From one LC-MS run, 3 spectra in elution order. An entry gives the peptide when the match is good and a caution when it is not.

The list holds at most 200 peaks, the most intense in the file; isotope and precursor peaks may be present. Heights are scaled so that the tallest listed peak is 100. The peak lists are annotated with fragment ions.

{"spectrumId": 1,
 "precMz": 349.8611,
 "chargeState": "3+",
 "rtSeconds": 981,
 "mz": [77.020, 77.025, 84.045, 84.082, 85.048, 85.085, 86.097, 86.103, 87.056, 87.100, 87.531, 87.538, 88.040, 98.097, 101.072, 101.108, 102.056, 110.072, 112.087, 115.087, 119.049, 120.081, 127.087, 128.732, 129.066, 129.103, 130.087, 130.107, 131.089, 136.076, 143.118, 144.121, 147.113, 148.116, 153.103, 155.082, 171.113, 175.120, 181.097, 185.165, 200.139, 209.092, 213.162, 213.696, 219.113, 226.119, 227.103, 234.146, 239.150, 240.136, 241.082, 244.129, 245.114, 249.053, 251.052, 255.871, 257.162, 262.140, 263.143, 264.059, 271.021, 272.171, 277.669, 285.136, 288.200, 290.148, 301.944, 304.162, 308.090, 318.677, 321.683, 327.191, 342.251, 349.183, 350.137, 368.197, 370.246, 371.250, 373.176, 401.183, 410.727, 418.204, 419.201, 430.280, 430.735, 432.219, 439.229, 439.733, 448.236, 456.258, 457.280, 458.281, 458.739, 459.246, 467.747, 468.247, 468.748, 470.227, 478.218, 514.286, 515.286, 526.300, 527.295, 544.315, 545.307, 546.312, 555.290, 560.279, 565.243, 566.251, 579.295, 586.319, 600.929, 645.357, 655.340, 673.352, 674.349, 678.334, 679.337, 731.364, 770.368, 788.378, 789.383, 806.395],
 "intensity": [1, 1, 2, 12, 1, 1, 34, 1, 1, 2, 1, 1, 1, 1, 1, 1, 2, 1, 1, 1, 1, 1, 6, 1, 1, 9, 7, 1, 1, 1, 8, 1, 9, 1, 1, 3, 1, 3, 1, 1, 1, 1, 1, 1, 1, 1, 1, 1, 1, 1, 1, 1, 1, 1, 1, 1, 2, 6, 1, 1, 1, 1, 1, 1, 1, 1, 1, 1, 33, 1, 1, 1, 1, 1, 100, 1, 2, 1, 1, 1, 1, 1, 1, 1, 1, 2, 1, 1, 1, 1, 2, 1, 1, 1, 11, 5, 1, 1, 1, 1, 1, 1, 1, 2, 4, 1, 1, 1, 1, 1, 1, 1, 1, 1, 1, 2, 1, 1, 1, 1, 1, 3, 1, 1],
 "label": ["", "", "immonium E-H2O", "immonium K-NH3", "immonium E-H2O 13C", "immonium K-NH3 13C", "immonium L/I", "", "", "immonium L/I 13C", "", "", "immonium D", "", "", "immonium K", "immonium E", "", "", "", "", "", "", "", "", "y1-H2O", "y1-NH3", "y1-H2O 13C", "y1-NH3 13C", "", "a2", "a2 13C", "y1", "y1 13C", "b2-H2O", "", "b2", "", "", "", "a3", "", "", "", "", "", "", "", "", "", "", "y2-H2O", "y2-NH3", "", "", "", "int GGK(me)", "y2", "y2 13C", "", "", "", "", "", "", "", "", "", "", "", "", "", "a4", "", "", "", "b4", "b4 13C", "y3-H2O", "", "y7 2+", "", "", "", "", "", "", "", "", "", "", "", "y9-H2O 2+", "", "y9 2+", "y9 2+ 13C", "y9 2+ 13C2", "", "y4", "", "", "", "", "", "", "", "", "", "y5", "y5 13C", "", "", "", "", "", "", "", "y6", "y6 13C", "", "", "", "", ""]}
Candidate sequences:
  LGGK(me)LSSEDK, strong, 90%
Theoretical neutral mass: 1046.5608 Da | Neutral mass: 1046.561 Da

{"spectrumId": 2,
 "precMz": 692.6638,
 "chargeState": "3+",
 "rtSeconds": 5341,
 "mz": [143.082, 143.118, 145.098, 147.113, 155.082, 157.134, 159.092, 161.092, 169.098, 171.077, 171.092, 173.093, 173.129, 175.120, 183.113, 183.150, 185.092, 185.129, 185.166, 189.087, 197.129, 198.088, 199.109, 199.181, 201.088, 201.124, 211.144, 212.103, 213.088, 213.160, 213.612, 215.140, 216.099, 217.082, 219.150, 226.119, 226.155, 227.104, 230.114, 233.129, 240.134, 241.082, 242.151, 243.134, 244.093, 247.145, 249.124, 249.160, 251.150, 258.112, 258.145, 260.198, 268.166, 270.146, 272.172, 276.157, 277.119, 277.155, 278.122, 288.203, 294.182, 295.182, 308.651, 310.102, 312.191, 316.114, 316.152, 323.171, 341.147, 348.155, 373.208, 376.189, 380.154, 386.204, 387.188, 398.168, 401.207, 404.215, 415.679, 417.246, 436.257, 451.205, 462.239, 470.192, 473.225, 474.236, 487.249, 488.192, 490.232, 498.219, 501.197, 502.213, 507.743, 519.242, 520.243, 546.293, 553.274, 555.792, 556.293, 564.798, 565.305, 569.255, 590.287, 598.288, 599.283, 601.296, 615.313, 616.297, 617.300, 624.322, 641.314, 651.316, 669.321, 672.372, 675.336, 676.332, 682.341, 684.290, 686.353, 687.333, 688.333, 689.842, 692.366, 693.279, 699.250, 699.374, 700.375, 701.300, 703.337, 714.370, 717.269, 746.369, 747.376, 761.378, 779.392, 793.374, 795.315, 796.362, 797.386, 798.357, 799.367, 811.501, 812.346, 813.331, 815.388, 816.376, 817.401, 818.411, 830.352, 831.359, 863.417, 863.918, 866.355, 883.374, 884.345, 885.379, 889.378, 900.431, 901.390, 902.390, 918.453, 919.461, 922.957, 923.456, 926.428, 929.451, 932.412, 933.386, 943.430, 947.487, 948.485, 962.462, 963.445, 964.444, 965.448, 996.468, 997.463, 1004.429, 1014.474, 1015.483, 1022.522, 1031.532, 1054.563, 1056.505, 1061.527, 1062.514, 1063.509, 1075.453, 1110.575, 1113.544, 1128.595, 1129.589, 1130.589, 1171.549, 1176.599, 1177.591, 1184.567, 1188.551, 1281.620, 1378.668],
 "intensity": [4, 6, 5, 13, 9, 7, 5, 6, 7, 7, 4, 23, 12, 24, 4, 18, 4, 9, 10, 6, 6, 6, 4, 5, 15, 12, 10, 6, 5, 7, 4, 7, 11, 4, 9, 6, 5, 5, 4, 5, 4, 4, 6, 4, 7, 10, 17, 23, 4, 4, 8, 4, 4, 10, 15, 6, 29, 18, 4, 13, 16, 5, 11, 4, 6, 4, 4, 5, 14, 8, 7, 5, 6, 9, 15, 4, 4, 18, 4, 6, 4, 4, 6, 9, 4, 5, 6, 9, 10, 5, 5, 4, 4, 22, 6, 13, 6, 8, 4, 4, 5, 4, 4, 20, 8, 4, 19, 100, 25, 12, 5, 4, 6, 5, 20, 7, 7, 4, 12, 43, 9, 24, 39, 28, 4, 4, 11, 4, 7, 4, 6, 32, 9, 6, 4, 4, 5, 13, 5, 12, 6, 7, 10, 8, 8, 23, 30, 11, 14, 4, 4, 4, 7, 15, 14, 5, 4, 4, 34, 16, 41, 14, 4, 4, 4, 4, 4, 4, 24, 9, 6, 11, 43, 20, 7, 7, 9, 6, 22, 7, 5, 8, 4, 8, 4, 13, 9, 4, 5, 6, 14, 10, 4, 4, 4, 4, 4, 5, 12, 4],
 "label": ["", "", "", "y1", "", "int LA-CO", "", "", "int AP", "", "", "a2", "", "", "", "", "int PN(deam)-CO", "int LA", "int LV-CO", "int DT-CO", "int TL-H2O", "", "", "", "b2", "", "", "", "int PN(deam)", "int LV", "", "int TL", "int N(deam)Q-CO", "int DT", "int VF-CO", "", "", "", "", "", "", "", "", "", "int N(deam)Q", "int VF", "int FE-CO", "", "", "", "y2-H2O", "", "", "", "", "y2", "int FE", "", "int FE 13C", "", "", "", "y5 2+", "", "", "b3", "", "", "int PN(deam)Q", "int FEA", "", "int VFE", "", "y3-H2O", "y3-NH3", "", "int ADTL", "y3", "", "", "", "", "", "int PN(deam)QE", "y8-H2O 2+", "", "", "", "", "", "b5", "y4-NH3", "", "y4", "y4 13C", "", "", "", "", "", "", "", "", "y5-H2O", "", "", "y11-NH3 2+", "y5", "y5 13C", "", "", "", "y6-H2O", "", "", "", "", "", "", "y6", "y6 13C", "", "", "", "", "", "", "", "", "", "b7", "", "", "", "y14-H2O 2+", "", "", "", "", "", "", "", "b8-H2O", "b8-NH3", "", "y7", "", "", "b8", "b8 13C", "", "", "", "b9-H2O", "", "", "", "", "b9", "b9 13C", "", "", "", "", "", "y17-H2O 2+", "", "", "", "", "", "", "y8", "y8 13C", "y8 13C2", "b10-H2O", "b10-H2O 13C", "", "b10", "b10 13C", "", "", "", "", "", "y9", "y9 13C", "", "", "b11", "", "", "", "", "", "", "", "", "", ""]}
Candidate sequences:
  AEDNADTLALVFEAPN(deam)QEK, very strong, 99%
Theoretical neutral mass: 2074.9695 Da | Neutral mass: 2074.970 Da

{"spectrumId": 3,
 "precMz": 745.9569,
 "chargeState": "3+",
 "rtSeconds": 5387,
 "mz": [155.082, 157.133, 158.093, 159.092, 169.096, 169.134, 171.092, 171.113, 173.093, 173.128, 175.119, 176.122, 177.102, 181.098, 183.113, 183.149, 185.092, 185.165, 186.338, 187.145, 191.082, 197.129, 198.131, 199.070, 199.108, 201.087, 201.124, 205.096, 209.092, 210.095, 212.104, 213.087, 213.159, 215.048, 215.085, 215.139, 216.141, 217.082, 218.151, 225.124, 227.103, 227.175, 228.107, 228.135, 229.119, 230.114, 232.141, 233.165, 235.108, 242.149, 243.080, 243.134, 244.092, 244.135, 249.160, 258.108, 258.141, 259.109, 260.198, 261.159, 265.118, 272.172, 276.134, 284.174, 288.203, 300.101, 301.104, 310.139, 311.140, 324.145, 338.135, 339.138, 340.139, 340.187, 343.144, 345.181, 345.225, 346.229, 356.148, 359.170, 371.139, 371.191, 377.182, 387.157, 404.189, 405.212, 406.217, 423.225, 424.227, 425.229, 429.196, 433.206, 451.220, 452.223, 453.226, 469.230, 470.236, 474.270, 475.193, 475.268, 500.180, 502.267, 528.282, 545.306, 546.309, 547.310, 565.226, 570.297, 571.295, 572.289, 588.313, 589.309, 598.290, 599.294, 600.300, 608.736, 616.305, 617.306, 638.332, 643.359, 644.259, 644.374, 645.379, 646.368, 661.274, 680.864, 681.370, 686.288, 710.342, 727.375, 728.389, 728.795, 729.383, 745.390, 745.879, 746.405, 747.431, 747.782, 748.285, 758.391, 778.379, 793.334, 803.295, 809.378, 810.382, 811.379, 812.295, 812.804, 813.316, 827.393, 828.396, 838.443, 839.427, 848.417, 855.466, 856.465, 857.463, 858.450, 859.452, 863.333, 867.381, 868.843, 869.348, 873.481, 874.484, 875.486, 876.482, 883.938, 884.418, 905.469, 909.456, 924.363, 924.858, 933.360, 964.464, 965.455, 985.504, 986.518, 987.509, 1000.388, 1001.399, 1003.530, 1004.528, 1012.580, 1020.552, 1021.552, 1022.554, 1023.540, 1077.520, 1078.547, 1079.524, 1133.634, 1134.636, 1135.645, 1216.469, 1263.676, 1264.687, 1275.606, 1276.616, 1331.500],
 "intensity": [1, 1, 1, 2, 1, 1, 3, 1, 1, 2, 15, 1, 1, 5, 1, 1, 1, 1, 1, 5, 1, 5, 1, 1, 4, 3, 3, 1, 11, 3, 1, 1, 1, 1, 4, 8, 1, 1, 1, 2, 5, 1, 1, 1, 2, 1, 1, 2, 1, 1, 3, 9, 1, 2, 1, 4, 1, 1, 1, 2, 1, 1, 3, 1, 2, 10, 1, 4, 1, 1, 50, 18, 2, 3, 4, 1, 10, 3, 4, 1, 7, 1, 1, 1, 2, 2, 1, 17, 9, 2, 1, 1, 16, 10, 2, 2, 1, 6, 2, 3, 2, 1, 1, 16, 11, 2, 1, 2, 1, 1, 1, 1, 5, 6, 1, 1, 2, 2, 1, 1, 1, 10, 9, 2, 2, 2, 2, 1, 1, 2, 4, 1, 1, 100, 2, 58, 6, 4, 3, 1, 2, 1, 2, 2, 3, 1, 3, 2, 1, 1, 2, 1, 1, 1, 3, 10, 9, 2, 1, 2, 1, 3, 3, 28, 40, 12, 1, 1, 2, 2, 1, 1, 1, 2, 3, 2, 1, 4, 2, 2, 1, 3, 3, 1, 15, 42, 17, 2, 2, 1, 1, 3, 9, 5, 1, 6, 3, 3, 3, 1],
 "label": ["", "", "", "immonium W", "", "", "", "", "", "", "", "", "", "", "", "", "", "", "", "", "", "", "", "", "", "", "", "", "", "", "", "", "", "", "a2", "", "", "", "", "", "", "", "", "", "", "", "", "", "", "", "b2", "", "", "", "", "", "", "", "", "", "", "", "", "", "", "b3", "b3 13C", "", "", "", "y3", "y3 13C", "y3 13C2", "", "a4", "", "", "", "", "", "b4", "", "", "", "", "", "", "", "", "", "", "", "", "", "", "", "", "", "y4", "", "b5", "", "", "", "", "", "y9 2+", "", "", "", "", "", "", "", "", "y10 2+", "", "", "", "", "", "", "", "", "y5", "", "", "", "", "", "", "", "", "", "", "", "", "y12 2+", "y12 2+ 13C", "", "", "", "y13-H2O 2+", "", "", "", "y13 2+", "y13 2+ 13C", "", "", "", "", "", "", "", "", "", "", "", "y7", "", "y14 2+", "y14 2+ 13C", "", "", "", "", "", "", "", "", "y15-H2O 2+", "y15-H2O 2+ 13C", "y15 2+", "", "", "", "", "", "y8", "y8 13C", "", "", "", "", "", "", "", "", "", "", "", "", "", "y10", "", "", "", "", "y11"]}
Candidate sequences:
  C(pyrocam)VGAELEYDSEHSDWHGFD, moderate, 75%
Neutral mass: 2234.849 Da

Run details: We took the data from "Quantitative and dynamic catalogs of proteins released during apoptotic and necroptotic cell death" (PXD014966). Species of origin: Homo sapiens. Experimental condition: time: 7 h; method: label-free. Digestion: trypsin. Fragmentation type: HCD.